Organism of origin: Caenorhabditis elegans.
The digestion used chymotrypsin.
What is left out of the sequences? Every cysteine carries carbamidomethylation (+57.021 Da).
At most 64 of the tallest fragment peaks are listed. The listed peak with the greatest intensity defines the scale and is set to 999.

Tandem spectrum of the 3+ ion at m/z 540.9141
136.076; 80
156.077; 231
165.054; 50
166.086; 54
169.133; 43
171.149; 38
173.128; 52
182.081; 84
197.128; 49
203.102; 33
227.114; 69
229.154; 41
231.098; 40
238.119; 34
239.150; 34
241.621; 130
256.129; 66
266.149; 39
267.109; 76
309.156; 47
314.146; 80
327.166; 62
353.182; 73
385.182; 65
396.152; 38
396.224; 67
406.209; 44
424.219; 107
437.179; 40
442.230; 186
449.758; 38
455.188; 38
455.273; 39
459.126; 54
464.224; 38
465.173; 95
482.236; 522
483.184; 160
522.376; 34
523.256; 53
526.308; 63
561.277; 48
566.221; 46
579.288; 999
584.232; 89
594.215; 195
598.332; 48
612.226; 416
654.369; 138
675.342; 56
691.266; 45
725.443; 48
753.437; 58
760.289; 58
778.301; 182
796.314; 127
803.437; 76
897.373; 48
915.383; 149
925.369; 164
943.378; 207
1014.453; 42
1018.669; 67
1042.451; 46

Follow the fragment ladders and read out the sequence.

A precursor at m/z 540.9141 with charge 3+ means a neutral mass of 1619.720 Da.

Reading from the C-terminal end, the y series starts at water plus a proton (19.018):
y1 156.077: +137.059 = H
y2 227.114: +71.037 = A
y3 314.146: +87.032 = S
y4 385.182: +71.036 = A
y5 482.236: +97.054 = P
y6 579.288: +97.052 = P
Subtracting the last y ion from MH+: 1041.44 = a gap, not read here

b ions read from the N-terminal end; the starting point is a proton (1.007):
b? 483.184: +482.177 = a gap, not read here
b? 612.226: +129.042 = E
b? 796.314: +184.088 = maybe P + S; order not shown
b? 943.378: +147.064 = F
b? 1042.451: +99.073 = V

Putting the steps together: [482.177 Da]E[184.088 Da]FVPPASAH. This is not a full sequence.

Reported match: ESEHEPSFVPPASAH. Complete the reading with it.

Gap 482.177 -> ESEH (482.176)
Gap 184.088 -> PS (184.085)
The peptide's calculated mass is 1619.722 Da.

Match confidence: firm
Peak assignments: 156.077 (y1+), 169.133 (int. VP-CO), 197.128 (int. VP), 227.114 (y2+), 238.119 (int. PAS-H2O), 241.621 (y5++), 256.129 (int. PAS), 266.149 (int. PPA), 267.109 (int. EH), 314.146 (y3+), 327.166 (int. PASA), 353.182 (int. PPAS), 385.182 (y4+), 396.152 (int. EHE), 424.219 (int. PPASA), 455.188 (a4+), 464.224 (y5-H2O+), 465.173 (b4-H2O+), 482.236 (y5+), 483.184 (b4+), 561.277 (y6-H2O+), 579.288 (y6+), 584.232 (a5+), 594.215 (b5-H2O+), 612.226 (b5+), 691.266 (b6-H2O+), 778.301 (b7-H2O+), 796.314 (b7+), 915.383 (a8+), 925.369 (b8-H2O+), 943.378 (b8+), 1014.453 (a9+), 1042.451 (b9+)